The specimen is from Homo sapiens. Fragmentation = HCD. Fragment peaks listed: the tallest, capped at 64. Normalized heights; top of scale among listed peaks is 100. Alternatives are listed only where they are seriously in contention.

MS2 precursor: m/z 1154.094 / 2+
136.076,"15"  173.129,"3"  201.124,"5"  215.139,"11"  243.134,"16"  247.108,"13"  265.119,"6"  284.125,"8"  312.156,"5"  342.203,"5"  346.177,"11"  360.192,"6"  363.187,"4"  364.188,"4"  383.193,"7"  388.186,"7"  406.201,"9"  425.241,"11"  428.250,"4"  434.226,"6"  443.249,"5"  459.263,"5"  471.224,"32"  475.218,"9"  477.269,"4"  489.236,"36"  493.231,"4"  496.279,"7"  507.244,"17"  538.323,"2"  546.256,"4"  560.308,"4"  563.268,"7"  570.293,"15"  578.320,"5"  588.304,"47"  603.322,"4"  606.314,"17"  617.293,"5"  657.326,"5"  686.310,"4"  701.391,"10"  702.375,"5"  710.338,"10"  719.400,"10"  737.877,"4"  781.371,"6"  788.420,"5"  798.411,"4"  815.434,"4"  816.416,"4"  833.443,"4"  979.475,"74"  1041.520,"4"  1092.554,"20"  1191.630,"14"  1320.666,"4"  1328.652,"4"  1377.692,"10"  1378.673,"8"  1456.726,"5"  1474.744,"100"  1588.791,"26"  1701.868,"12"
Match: EIYTVLNPGEVLPTAFEASEK
Chance of being right: 0.99
Molecular formula: C105H163N23O35
Calculated mass: 2306.1682 Da
Explained intensity: 81%
Order not fixed by the main ion series: E1-I2, P13-T14, S19-K21
Peaks accounted for:
136.076,"15"(immonium Y)  173.129,"3"(int. TV-CO)  201.124,"5"(int. TV)  215.139,"11"(a2)  243.134,"16"(b2)  247.108,"13"(int. YT-H2O)  265.119,"6"(int. YT)  284.125,"8"(int. PGE)  312.156,"5"(?)  342.203,"5"(int. EVL)  346.177,"11"(int. YTV-H2O)  360.192,"6"(?)  363.187,"4"(y3)  364.188,"4"(int. YTV)  383.193,"7"(int. PGEV)  388.186,"7"(b3-H2O)  406.201,"9"(b3)  425.241,"11"(?)  428.250,"4"(int. TVLN)  434.226,"6"(y4)  443.249,"5"(?)  459.263,"5"(?)  471.224,"32"(?)  475.218,"9"(?)  477.269,"4"(int. IYTV)  489.236,"36"(b4-H2O)  493.231,"4"(?)  496.279,"7"(int. PGEVL)  507.244,"17"(b4)  538.323,"2"(?)  546.256,"4"(int. PTAFE)  560.308,"4"(?)  563.268,"7"(y5)  570.293,"15"(?)  578.320,"5"(a5)  588.304,"47"(b5-H2O)  603.322,"4"(?)  606.314,"17"(b5)  617.293,"5"(int. PTAFEA)  657.326,"5"(?)  686.310,"4"(?)  701.391,"10"(b6-H2O)  702.375,"5"(?)  710.338,"10"(y6)  719.400,"10"(b6)  737.877,"4"(y14++)  781.371,"6"(y7)  788.420,"5"(?)  798.411,"4"(?)  815.434,"4"(b7-H2O)  816.416,"4"(b7-NH3)  833.443,"4"(b7)  979.475,"74"(y9)  1041.520,"4"(?)  1092.554,"20"(y10)  1191.630,"14"(y11)  1320.666,"4"(y12)  1328.652,"4"(?)  1377.692,"10"(y13)  1378.673,"8"(?)  1456.726,"5"(y14-H2O)  1474.744,"100"(y14)  1588.791,"26"(y15)  1701.868,"12"(y16)